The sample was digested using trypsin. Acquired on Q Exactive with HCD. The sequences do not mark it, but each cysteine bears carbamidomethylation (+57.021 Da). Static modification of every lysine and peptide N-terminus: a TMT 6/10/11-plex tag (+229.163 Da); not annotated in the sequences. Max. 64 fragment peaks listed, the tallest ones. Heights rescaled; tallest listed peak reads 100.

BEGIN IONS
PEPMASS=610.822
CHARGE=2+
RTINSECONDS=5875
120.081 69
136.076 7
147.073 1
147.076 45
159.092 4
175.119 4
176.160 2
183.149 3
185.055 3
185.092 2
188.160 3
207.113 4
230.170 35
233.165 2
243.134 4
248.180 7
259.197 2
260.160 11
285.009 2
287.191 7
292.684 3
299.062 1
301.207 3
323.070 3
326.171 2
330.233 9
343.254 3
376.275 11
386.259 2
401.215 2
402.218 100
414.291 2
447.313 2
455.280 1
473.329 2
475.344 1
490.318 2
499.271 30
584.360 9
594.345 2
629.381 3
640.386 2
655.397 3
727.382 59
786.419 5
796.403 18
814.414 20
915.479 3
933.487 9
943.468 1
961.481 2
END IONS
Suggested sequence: GDPLDSFLQ (very strong)
PTMs: only the fixed ones; Molecular formula: C52[13C]4H86N11[15N]O18; Calculated monoisotopic mass: 1219.6288 Da; Intensity explained: 79%; Cleavages seen: 7 of 8; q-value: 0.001
Interpreted peaks: 402.218 [b2], 120.081 [Imm-F], 727.382 [b5], 147.076 [y1], 230.170 [intact tag], 499.271 [b3], 814.414 [b6], 796.403 [b6-H2O], 260.160 [y2], 933.487 [a7], 287.191 [b1], 786.419 [a6], 243.134 [y2-NH3], 326.171 [DPL internal], 259.197 [a1], 961.481 [b7], 594.345 [b4-H2O], 943.468 [b7-H2O]